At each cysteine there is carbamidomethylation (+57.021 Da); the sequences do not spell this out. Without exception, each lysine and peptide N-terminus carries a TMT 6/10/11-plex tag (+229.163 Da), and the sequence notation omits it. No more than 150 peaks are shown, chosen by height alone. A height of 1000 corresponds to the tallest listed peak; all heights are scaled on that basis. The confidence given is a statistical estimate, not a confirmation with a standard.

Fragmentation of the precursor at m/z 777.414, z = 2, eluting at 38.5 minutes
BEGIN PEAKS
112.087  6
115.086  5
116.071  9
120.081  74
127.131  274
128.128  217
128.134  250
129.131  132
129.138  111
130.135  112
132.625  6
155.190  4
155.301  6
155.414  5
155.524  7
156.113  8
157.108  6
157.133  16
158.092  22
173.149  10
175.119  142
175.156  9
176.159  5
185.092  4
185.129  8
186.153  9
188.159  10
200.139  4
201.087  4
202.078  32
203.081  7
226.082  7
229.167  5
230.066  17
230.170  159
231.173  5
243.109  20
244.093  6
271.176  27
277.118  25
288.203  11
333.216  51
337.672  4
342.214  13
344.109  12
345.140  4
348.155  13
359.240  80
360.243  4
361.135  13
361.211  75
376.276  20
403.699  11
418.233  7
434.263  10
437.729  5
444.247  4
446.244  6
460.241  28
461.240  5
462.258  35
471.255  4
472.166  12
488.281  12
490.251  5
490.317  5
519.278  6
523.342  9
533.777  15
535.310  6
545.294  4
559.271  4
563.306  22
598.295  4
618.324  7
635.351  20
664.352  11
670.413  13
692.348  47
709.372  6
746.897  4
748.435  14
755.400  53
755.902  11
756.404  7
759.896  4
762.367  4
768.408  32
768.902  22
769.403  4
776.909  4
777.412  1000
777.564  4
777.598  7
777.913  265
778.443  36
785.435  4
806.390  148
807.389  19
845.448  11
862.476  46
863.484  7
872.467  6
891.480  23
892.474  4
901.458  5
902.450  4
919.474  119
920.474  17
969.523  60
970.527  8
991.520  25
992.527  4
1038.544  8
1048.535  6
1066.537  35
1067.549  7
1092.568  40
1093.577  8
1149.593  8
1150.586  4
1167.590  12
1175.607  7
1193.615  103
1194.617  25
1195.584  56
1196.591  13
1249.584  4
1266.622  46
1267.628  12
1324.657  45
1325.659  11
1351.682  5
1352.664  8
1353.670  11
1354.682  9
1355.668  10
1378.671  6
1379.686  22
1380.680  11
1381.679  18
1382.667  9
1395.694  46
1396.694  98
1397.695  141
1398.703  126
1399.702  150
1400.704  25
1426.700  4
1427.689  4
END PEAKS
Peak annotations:
* 777.412 = precursor^2
* 127.131 = tag reporter
* 777.913 = precursor^2 13C
* 128.134 = tag reporter
* 128.128 = tag reporter
* 230.170 = whole tag
* 806.390 = b5
* 175.119 = y1
* 129.131 = tag reporter
* 919.474 = b6
* 130.135 = tag reporter
* 129.138 = tag reporter
* 1193.615 = y10
* 359.240 = y3
* 361.211 = b1
* 120.081 = F immonium
* 1195.584 = b8
* 333.216 = a1
* 692.348 = b4
* 862.476 = y7
* 1266.622 = b9
* 1092.568 = y9
* 462.258 = b2
* 1066.537 = b7
* 768.408 = precursor-18^2
* 271.176 = y2-17
* 991.520 = y8
* 277.118 = FE internal
* 1194.617 = y10 13C
* 891.480 = a6
* 563.306 = b3
* 158.092 = y1-17
* 635.351 = y5
* 807.389 = b5 13C
* 920.474 = b6 13C
* 157.133 = AI-28 internal
* 748.435 = y6
* 342.214 = y3-17
* 348.155 = FEA internal
* 1196.591 = b8 13C
* 488.281 = y4
* 1267.628 = b9 13C
* 1167.590 = a8
* 288.203 = y2
* 845.448 = y7-17
* 664.352 = a4
* 434.263 = a2
* 185.129 = AI internal
* 1093.577 = y9 13C
* 1038.544 = a7
* 863.484 = y7 13C
* 1067.549 = b7 13C
* 618.324 = y5-17
* 226.082 = EN-18 internal
* 1175.607 = y10-18
* 535.310 = a3
* 112.087 = R-17 immonium
* 157.108 = y1-18
* 1048.535 = b7-18
* 244.093 = EN internal
* 901.458 = b6-18
* 461.240 = IFEA internal
* 231.173 = whole tag 13C
* 545.294 = b3-18
* 201.087 = EA internal
* 444.247 = b2-18
* 471.255 = y4-17
* 360.243 = y3 13C
* 345.140 = TEN internal
* 902.450 = b6-17
* 992.527 = y8 13C
Assignment: MTTENIFEAIR - 0.99
PTMs: only the fixed ones
Formula: C65[13C]4H113N16[15N]O21S
Explained intensity: 75%
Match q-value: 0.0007
Protein match: Uncharacterized protein (EU348_03280, A0A411DIZ5)
Neutral mass: 1552.813 Da
Residues the ladder does not order: none

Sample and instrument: The sample was prepared from Chryseobacterium sp. P567. Conditions of this sample: strain: WX1; material: cells; time: 24 h; medium: doxycycline degradation medium. For digestion, trypsin was used. Acquired on Orbitrap Exploris 480 with HCD.